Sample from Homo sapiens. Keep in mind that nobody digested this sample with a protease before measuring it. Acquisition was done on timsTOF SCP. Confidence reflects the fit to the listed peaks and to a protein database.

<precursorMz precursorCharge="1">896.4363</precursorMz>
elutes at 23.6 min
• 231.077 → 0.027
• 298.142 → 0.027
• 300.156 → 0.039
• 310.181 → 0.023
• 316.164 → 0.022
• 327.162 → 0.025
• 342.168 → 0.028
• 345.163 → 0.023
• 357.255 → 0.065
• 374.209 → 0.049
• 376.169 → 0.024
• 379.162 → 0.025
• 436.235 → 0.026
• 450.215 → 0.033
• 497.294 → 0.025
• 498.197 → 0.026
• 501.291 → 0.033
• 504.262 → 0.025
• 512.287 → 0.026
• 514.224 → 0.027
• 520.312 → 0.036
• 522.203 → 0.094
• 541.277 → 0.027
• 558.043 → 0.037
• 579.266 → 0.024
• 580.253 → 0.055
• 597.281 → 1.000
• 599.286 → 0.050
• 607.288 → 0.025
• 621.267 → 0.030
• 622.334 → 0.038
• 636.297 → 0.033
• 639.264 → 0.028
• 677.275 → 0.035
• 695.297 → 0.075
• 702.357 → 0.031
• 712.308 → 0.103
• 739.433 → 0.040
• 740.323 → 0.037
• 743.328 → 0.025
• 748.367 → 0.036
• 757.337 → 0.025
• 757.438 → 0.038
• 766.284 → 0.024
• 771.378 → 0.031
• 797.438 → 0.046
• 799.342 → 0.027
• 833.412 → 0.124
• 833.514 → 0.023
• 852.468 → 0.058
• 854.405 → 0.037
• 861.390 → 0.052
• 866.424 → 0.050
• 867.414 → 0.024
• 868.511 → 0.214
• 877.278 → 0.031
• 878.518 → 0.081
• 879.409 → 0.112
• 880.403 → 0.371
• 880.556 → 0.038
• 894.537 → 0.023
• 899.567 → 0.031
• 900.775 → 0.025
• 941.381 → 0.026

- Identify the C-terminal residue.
  Arginine, written R.

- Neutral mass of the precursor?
  By the relation M = (m/z − 1.00728) × 1, M is 895.429 Da.

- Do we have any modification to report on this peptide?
  No, nothing to report.

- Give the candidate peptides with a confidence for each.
  - IADFGMSR | 99%

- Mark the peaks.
  m/z 300.156: b3
m/z 450.215: y4
m/z 579.266: y5-H2O
m/z 580.253: y5-NH3
m/z 597.281: y5
m/z 712.308: y6
m/z 879.409: precursor-NH3

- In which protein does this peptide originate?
  Epithelial discoidin domain-containing receptor 1 (DDR1, Q08345), residues 782 to 789; number of other genes with the same peptide: 1.

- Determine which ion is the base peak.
  Assignment for m/z 597.281: y5, i.e. the last 5 residues (FGMSR), charge 1+.